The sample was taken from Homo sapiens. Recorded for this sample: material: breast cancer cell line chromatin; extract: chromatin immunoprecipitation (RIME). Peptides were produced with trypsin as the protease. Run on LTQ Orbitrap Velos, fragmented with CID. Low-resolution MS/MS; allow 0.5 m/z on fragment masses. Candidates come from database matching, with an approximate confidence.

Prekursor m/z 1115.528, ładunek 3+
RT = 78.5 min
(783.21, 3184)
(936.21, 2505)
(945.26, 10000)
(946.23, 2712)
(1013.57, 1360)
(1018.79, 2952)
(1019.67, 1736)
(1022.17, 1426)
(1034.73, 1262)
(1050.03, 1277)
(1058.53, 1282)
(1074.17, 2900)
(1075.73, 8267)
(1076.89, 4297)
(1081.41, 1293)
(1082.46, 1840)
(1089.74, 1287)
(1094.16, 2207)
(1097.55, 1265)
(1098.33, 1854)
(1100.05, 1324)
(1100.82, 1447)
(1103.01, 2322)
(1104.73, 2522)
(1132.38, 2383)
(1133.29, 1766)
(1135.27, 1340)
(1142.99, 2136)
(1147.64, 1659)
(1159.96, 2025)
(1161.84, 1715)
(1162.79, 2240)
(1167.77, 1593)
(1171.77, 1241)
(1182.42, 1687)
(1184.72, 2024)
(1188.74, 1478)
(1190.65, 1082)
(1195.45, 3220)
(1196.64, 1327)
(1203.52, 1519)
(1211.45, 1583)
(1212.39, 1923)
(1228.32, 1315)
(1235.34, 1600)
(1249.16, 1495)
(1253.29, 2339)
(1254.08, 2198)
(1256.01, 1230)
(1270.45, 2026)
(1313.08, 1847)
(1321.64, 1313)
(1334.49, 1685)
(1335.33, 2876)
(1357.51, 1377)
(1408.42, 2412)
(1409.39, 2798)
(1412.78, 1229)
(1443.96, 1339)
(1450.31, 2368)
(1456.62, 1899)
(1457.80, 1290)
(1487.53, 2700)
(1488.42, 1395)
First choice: DQQSAFYEILNM[Oxidation]PNLNEEQRN[Deamidated]GFIQ[Deamidated]SLK
Confidence: 20%
Other candidates: DQQSAFYEILNM[Oxidation]PN[Deamidated]LN[Deamidated]EEQRNGFIQSLK - 20%; DQQSAFYEILNM[Oxidation]PNLNEEQ[Deamidated]RN[Deamidated]GFIQSLK - 15%; DQQSAFYEILNM[Oxidation]PNLN[Deamidated]EEQRN[Deamidated]GFIQSLK - 10%
Matched peaks (first sequence):
(783.21, 3184) (y13^2)
(936.21, 2505) (?)
(945.26, 10000) (y16^2)
(946.23, 2712) (?)
(1013.57, 1360) (?)
(1018.79, 2952) (y17^2)
(1019.67, 1736) (?)
(1022.17, 1426) (?)
(1034.73, 1262) (?)
(1050.03, 1277) (?)
(1058.53, 1282) (?)
(1074.17, 2900) (?)
(1075.73, 8267) (y18^2)
(1076.89, 4297) (?)
(1081.41, 1293) (?)
(1082.46, 1840) (b9)
(1089.74, 1287) (?)
(1094.16, 2207) (?)
(1097.55, 1265) (?)
(1098.33, 1854) (?)
(1100.05, 1324) (?)
(1100.82, 1447) (?)
(1103.01, 2322) (?)
(1104.73, 2522) (?)
(1132.38, 2383) (?)
(1133.29, 1766) (?)
(1135.27, 1340) (?)
(1142.99, 2136) (?)
(1147.64, 1659) (?)
(1159.96, 2025) (?)
(1161.84, 1715) (?)
(1162.79, 2240) (?)
(1167.77, 1593) (?)
(1171.77, 1241) (?)
(1182.42, 1687) (?)
(1184.72, 2024) (?)
(1188.74, 1478) (y20^2)
(1190.65, 1082) (?)
(1195.45, 3220) (b10)
(1196.64, 1327) (b10 M+1)
(1203.52, 1519) (?)
(1211.45, 1583) (?)
(1212.39, 1923) (?)
(1228.32, 1315) (?)
(1235.34, 1600) (?)
(1249.16, 1495) (?)
(1253.29, 2339) (y21^2)
(1254.08, 2198) (?)
(1256.01, 1230) (?)
(1270.45, 2026) (?)
(1313.08, 1847) (?)
(1321.64, 1313) (y11)
(1334.49, 1685) (?)
(1335.33, 2876) (?)
(1357.51, 1377) (?)
(1408.42, 2412) (y23^2)
(1409.39, 2798) (?)
(1412.78, 1229) (?)
(1443.96, 1339) (y24^2)
(1450.31, 2368) (?)
(1456.62, 1899) (b12)
(1457.80, 1290) (b12 M+1)
(1487.53, 2700) (y25^2)
(1488.42, 1395) (?)